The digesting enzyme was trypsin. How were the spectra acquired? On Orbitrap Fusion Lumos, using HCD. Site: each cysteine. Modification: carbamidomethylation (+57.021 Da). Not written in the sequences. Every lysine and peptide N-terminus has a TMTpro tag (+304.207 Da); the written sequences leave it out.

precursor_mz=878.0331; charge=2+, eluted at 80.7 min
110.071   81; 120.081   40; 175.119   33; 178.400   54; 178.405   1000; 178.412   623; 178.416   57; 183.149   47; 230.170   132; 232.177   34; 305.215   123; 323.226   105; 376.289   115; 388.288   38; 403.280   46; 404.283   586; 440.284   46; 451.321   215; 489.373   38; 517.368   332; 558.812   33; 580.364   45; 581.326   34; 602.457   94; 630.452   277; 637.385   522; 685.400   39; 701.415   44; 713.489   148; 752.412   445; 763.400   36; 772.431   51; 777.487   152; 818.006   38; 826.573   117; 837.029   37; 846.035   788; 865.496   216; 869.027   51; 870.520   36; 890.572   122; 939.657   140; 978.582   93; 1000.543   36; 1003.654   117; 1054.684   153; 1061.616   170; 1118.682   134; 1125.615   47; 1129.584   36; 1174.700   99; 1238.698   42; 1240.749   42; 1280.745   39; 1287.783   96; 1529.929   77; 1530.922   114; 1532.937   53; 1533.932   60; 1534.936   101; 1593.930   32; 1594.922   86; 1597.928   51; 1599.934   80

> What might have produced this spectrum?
{"VIIM(ox)ILN(deam)GEK": 0.99}

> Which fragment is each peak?
whole tag (305.215), a1 (376.289), b1 (404.283), y1 (451.321), a2 (489.373), b2 (517.368), y2 (580.364), a3 (602.457), b3 (630.452), y3 (637.385), b4-CH4SO (713.489), y4 (752.412), b4 (777.487), b5-CH4SO (826.573), precursor-CH4SO(2+) (846.035), y5 (865.496), precursor-H2O(2+) (869.027), b5 (890.572), b6-CH4SO (939.657), y6 (978.582), b6 (1003.654), b7-CH4SO (1054.684), y7-CH4SO (1061.616), b7 (1118.682), y7 (1125.615), y8-CH4SO (1174.700), y8 (1238.698), b9-CH4SO (1240.749), y9-CH4SO (1287.783)

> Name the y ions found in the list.
y1, y2, y3, y4, y5, y6, y7 and y8.

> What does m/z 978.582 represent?
The annotation at m/z 978.582 is y6, which stands for the last 6 residues (ILNGEK), charge 1+.